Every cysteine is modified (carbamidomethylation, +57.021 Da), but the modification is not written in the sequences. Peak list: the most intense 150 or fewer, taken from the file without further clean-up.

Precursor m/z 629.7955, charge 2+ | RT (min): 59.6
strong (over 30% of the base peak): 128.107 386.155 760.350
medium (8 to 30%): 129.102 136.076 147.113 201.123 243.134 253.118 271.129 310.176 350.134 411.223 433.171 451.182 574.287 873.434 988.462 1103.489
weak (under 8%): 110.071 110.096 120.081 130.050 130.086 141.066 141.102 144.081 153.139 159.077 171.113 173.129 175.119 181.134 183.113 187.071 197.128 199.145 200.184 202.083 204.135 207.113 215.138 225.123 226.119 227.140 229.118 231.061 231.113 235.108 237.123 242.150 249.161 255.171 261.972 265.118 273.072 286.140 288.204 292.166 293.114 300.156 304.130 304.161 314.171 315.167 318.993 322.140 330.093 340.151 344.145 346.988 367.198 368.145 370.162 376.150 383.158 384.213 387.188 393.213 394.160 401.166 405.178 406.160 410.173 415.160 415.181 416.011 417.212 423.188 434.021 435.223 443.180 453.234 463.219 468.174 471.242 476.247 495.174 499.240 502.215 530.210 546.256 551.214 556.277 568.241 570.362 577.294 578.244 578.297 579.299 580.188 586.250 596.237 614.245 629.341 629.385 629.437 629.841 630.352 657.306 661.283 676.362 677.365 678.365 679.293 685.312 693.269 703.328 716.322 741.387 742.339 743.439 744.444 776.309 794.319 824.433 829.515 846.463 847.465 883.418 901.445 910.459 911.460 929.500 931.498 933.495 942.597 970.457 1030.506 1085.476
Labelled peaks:
147.11 y1
310.18 y2
411.22 y3
574.29 y4
703.33 y5
760.35 y6
873.43 y7
988.46 y8
1103.49 y9
271.13 b2
386.16 b3
499.24 b4
129.10 y1-H2O
130.09 y1-NH3
292.17 y2-H2O
393.21 y3-H2O
556.28 y4-H2O
742.34 y6-H2O
970.46 y8-H2O
1085.48 y9-H2O
253.12 b2-H2O
368.15 b3-H2O
128.11 a1
243.13 a2
471.24 a4
159.08 internal-GE-CO
171.11 internal-IG
187.07 internal-GE
201.12 internal-DI-CO
229.12 internal-DI
231.06 internal-DD
237.12 internal-YT-CO
265.12 internal-YT
286.14 internal-DIG
293.11 internal-EY
300.16 internal-IGE
344.15 internal-DDI
350.13 internal-GEY
376.15 internal-EYT-H2O
394.16 internal-EYT
401.17 internal-DDIG
415.18 internal-DIGE
451.18 internal-GEYT
463.22 internal-IGEY
136.08 immonium Y
Proposed peptide: (ac)-LDDIGEYTYK (almost certain)
PTMs: acetylation on the N-terminus
Calculated monoisotopic mass: 1257.5765 Da
Intensity explained: 71%
Backbone bonds with an ion: 9 of 9
Protein: Titin (TTN, Q8WZ42)
Protein positions: 2683-2692

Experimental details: The analysed material came from Homo sapiens. Conditions of this sample: clinical group: histologically normal; time: adult; material: heart; extract: SDS-PAGE gel protein fractionation; method: gel fractionation, LTQ Orbitrap Elite; fraction: 02. Proteolysis: trypsin. Tandem mass spectra were obtained by HCD.